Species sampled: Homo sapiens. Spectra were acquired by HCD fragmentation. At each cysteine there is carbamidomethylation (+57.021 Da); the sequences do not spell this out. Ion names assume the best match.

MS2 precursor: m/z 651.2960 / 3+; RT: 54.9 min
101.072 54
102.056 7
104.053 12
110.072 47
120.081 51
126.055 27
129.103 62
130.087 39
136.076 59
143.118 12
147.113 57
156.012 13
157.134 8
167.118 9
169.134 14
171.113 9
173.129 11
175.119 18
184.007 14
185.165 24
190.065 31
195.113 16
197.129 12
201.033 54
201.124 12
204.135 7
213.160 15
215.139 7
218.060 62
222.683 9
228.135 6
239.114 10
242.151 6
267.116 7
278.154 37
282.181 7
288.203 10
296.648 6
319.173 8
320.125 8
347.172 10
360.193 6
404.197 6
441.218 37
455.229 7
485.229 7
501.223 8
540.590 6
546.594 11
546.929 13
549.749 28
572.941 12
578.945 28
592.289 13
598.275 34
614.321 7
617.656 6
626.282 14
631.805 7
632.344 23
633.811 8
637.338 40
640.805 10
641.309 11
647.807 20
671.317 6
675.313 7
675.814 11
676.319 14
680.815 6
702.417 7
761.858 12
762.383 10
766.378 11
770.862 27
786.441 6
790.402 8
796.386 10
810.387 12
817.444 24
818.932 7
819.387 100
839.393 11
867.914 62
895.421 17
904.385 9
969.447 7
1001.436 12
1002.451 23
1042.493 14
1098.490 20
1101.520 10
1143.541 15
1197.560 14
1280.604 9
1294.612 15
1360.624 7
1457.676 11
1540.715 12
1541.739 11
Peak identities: 147.11 y1 +K, 278.15 y2 +M, 441.22 y3 +Y, 637.34 y5 +PV, 319.17 y5^2, 766.38 y6 +E, 895.42 y7 +E, 1042.49 y8 +F, 1143.54 y9 +T, 1280.60 y10 +H, 640.81 y10^2, 1540.72 y12 +PY, 770.86 y12^2, 819.39 y13^2 +P, 546.59 y13^3, 867.91 y14^2 +P, 578.95 y14^3, 218.06 b2 +GC, 129.10 y1-H2O, 130.09 y1-NH3, 761.86 y12-H2O^2, 810.39 y13-H2O^2, 190.07 a2, 167.12 internal PP-CO, 169.13 internal PV-CO, 195.11 internal PP, 197.13 internal PV, 239.11 internal HT, 360.19 internal PVY, 455.23 internal PPPY, 592.29 internal PPPYH, 102.06 imm. E, 104.05 imm. M, 110.07 imm. H, 120.08 imm. F, 136.08 imm. Y, 546.93 y13^3 13C, 641.31 y10^2 13C
Proposed peptide: GCPPPYHTFEEPVYMK (confident, 99%)
Modifications: only the fixed ones
Formula: C90H126N20O25S2
Precursor mass error: +0.9 ppm
Explained intensity: 55%
Bonds covered: 12 of 15
Source protein: Cytochrome c oxidase subunit 1 (MT-CO1, P00395)
Taxon: Homo sapiens
Neutral mass: 1950.866 Da